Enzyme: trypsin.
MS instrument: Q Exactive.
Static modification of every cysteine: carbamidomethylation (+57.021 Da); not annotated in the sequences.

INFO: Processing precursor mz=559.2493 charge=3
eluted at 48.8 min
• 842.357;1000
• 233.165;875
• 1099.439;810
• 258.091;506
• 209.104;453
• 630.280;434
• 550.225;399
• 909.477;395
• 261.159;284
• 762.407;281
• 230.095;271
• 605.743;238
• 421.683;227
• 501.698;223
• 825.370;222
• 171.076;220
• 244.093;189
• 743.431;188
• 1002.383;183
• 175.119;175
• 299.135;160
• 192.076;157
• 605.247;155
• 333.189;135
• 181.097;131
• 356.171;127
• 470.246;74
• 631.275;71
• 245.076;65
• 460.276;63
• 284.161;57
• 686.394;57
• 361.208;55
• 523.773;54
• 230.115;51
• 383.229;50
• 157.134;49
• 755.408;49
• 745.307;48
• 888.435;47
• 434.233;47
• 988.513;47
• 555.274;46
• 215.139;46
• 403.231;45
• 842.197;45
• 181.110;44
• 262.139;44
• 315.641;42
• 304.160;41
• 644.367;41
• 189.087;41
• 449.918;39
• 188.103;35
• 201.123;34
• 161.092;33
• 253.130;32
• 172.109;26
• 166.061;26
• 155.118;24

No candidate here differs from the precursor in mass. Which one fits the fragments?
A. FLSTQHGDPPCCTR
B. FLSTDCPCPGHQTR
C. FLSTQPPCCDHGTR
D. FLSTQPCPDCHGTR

D, peptide FLSTQPCPDCHGTR. Matched b and y ions stand at 4 for A, 2 for B, 9 for C and 13 for D.

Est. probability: 99%
Fragment matches: 161.092 [ST-CO internal] | 171.076 [ST-H2O internal] | 175.119 [y1] | 189.087 [ST internal] | 201.123 [LS internal] | 230.095 [PC-CO internal] | 230.115 [TQ internal] | 233.165 [a2] | 258.091 [PC internal] | 261.159 [b2] | 315.641 [y5^2] | 333.189 [y3] | 421.683 [y7^2] | 470.246 [y4] | 501.698 [y8^2] | 550.225 [y9^2] | 605.247 [y10-H2O^2] | 605.743 [y10-NH3^2] | 630.280 [y5] | 745.307 [y6] | 842.357 [y7] | 1002.383 [y8] | 1099.439 [y9]